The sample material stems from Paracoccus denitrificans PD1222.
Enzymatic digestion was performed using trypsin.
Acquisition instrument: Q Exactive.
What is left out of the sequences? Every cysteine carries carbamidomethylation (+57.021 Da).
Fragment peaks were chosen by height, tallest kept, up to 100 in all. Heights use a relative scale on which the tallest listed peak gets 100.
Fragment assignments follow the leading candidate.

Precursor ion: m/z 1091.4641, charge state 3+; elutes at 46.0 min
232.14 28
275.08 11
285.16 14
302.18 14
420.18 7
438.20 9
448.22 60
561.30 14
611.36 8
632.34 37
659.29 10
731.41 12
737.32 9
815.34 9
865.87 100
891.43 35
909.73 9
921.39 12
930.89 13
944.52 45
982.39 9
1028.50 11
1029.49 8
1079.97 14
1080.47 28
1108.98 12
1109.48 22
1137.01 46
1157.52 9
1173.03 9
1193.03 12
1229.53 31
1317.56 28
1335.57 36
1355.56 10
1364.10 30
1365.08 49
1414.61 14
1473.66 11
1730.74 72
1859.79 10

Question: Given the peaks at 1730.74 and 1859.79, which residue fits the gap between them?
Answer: Delta = 129.05; match: glutamate (E) (residue mass 129.04).

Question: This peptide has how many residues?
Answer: Its length is 31 residues.

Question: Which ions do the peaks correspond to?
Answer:
232.14  y(2)
275.08  internal NC
285.16  b(3)
448.22  y(4)
561.30  y(5)
632.34  y(6)
659.29  y(11)++
731.41  y(7)
737.32  y(13)++
815.34  b(8)
865.87  y(15)++
891.43  y(8)
921.39  y(16)-H2O++
982.39  b(10)-H2O
1028.50  y(9)
1079.97  y(19)++
1080.47  y(19)++ 13C
1137.01  y(21)++
1157.52  y(10)
1229.53  y(23)++
1317.56  y(11)
1335.57  y(25)++
1355.56  y(26)-NH3++
1364.10  y(26)++
1414.61  y(27)++
1473.66  y(13)
1730.74  y(15)
1859.79  y(16)

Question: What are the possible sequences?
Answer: GLNCTGPDGQGGPTTEPCGVCEHCVAISEGR
Reliability: 99%

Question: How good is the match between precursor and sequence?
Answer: theoretical_mz=1091.4656; error=-1.4 ppm.